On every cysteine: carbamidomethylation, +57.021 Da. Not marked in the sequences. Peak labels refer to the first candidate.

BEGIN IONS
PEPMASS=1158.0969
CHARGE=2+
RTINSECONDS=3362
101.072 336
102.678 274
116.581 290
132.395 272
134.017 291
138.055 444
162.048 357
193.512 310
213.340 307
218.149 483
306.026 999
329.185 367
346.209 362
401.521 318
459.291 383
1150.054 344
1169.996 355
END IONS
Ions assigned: 101.072 imm(Q) | 218.149 y2 | 329.185 b3 | 346.209 y3 | 459.291 y4
Potential peptides:
#1 SIQEELQQLRQSSEAEIQAK (uncertain)

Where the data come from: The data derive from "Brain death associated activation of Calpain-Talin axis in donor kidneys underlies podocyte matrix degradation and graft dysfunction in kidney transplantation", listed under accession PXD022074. The sample is from Homo sapiens. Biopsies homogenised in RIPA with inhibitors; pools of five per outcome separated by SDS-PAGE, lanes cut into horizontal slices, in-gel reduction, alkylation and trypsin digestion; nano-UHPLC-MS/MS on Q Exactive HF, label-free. The sample: run type: fraction series; material: kidney cortex biopsy, pooled; fraction: gel slice 03. Cleavage enzyme: trypsin. The instrument in this experiment was Q Exactive HF.